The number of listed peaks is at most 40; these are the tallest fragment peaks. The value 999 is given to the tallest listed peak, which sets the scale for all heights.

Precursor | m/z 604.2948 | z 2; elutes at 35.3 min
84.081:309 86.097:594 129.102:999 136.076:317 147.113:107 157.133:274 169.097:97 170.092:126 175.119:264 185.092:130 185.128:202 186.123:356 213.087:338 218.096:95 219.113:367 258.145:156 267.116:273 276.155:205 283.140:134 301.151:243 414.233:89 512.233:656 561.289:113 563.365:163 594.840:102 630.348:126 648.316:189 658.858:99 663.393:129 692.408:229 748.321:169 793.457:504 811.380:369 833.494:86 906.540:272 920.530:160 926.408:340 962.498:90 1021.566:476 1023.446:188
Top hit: IAPDYSGIDEK (confidence 0.99)
Mods: none
Mass error: -1.5 ppm
Intensity explained: 48%
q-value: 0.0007
Identified fragments: [(84.081, "imm. K-NH3"), (86.097, "imm. L/I"), (129.102, "y1-H2O+"), (136.076, "imm. Y"), (147.113, "y1+"), (157.133, "a2+"), (185.128, "b2+"), (258.145, "y2-H2O+"), (276.155, "y2+"), (512.233, "y9++"), (561.289, "y5+"), (648.316, "y6+"), (811.380, "y7+"), (926.408, "y8+")]
Likely co-fragmented peptide: GKDLTEFIKR (2+, m/z 603.84): y1+ 175.119, b2+ 186.123, b3+ 301.151, b4+ 414.233, y4+ 563.365, y5+ 692.408, y6+ 793.457, y7+ 906.540, y8+ 1021.566

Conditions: Taxonomy: Maribacter sp. MAR_2009_72. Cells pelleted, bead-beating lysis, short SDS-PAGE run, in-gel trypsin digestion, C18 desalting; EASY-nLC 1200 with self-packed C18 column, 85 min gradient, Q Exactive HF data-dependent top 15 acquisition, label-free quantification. Protease: trypsin. Recorded with HCD fragmentation (instrument: Q Exactive HF).